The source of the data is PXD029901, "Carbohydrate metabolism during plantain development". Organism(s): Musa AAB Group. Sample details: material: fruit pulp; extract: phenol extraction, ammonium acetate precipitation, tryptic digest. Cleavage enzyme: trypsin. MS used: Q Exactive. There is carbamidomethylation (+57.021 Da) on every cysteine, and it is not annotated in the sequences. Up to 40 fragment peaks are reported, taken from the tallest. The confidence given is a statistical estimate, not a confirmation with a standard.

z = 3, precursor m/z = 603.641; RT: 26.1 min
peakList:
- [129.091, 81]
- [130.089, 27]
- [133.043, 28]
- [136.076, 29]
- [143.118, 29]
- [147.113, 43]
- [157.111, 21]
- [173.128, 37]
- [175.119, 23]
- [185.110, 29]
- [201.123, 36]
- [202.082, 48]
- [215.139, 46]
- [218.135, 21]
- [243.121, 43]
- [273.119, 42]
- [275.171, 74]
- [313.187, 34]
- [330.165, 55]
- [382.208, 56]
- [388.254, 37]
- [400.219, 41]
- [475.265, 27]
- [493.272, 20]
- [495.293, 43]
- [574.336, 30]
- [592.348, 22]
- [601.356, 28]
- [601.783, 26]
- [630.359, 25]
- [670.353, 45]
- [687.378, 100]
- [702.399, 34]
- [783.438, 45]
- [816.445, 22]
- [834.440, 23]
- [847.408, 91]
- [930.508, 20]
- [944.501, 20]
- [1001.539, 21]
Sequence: EILHVQGGQCGNQIGAK, probability 0.99
Chemical formula: C75H125N25O25S | Matched intensity: 44% | Backbone bonds with an ion: 9 of 16 | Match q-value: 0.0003 | Measured neutral mass: 1807.901 Da
Matched peaks:
* 147.113 = y1
* 275.171 = y3
* 388.254 = y4
* 630.359 = y6
* 687.378 = y7
* 847.408 = y8
* 493.272 = b4
* 592.348 = b5
* 834.440 = b8
* 201.123 = y2-NH3
* 670.353 = y7-NH3
* 475.265 = b4-H2O
* 574.336 = b5-H2O
* 944.501 = b9-H2O
* 215.139 = a2
* 133.043 = Imm-C(cam)